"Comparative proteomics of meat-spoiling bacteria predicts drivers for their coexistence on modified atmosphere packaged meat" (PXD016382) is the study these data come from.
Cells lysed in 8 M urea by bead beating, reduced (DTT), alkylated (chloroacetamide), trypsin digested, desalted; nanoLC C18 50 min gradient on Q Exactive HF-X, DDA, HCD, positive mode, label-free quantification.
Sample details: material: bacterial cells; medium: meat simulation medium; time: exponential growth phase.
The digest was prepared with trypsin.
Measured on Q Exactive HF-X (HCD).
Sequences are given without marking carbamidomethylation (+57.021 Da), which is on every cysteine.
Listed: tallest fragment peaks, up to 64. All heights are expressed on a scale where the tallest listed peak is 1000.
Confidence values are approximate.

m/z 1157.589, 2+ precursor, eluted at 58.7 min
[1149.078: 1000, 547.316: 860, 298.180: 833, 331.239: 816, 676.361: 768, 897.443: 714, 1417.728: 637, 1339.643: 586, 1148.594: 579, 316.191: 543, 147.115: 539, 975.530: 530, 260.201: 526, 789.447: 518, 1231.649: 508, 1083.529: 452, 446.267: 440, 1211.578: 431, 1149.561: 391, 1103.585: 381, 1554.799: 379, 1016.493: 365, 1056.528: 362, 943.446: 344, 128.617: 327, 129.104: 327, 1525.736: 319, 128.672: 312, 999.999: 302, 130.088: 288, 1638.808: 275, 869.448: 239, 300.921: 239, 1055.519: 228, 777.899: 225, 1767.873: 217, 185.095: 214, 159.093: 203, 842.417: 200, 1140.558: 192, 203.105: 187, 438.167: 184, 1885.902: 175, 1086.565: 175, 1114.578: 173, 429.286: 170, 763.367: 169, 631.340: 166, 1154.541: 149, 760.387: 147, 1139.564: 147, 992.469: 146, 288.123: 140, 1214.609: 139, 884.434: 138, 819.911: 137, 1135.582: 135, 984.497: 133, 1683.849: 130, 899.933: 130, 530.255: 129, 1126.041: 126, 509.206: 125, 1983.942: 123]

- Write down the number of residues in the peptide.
  19 residues long.

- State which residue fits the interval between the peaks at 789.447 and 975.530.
  The gap amounts to 186.083; the matching residue is tryptophan (W) at residue mass 186.079.

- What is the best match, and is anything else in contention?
  TTLLSDEHWQQWLETDALK
Confidence in the match: near certain, 99%

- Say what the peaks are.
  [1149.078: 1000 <parent-NH3 2+>, 547.316: 860 <y5>, 298.180: 833 <b3-H2O>, 331.239: 816 <y3>, 676.361: 768 <y6>, 897.443: 714 <b8>, 1417.728: 637 <y11>, 1339.643: 586 <b11>, 1148.594: 579 <parent-H2O 2+>, 316.191: 543 <b3>, 147.115: 539 <y1>, 975.530: 530 <y8>, 260.201: 526 <y2>, 789.447: 518 <y7>, 1231.649: 508 <y10>, 1083.529: 452 <b9>, 446.267: 440 <y4>, 1211.578: 431 <b10>, 1149.561: 391 <?>, 1103.585: 381 <y9>, 1554.799: 379 <y12>, 1016.493: 365 <?>, 1056.528: 362 <y17 2+>, 943.446: 344 <y15 2+>, 128.617: 327 <?>, 129.104: 327 <y1-H2O>, 1525.736: 319 <b12>, 128.672: 312 <?>, 999.999: 302 <y16 2+>, 130.088: 288 <y1-NH3>, 1638.808: 275 <b13>, 869.448: 239 <a8>, 300.921: 239 <?>, 1055.519: 228 <?>, 777.899: 225 <y12 2+>, 1767.873: 217 <b14>, 185.095: 214 <b2-H2O>, 159.093: 203 <W immonium>, 842.417: 200 <y13 2+>, 1140.558: 192 <?>, 203.105: 187 <b2>, 438.167: 184 <?>, 1885.902: 175 <y15>, 1086.565: 175 <y9-NH3>, 1114.578: 173 <?>, 429.286: 170 <?>, 763.367: 169 <b12 2+>, 631.340: 166 <b6>, 1154.541: 149 <?>, 760.387: 147 <b7>, 1139.564: 147 <?>, 992.469: 146 <b16 2+>, 288.123: 140 <internal-TDA>, 1214.609: 139 <y10-NH3>, 884.434: 138 <b14 2+>, 819.911: 137 <b13 2+>, 1135.582: 135 <?>, 984.497: 133 <?>, 1683.849: 130 <y13>, 899.933: 130 <y14 2+>, 530.255: 129 <?>, 1126.041: 126 <?>, 509.206: 125 <?>, 1983.942: 123 <b16>]